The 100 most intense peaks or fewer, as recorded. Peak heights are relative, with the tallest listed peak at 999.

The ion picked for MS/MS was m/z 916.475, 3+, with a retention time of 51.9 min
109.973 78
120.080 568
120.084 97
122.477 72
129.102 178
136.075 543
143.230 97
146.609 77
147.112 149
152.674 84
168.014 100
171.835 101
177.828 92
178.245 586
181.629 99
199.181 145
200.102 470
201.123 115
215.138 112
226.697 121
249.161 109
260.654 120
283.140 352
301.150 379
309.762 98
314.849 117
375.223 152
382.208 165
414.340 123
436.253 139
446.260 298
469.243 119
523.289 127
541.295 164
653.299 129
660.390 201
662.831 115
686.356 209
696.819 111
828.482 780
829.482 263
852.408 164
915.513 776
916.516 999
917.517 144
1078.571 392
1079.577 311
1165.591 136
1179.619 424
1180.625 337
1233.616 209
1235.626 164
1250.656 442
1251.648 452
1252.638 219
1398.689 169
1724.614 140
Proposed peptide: AQTVSSADKLYSFVATYSPATLALDK
Confidence: 0.90
Other contenders: none found
Formula: C124H195N29O41
Calculated monoisotopic mass: 2746.4065 Da
Cleavages seen: 11 of 25
Order not fixed by the main ion series: A1-Q2, V4-F13, Y17-S18, P19-A20, T21-L22, L24-D25
Annotation:
y8: 828.482
imm. F: 120.080
imm. Y: 136.075
b2: 200.102
y12: 1250.656
y11: 1179.619
y10: 1078.571
b3: 301.150
b3-H2O: 283.140
y11 M+1: 1180.625
y10 M+1: 1079.577
y4: 446.260
y8 M+1: 829.482
b12-H2O: 1233.616
y6: 660.390
y1-H2O: 129.102
b13: 1398.689
b4-H2O: 382.208
y3: 375.223
y1: 147.112
y22-H2O 2+: 1165.591
b5-H2O: 469.243
TV internal: 201.123
TL internal: 215.138

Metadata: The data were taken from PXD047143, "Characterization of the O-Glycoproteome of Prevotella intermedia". The sample derives from Prevotella intermedia ATCC 25611 = DSM 20706. Sample conditions: strain: ATCC 25611. Digestion: trypsin. The mass spectrometer used for acquisition was Orbitrap Fusion Lumos.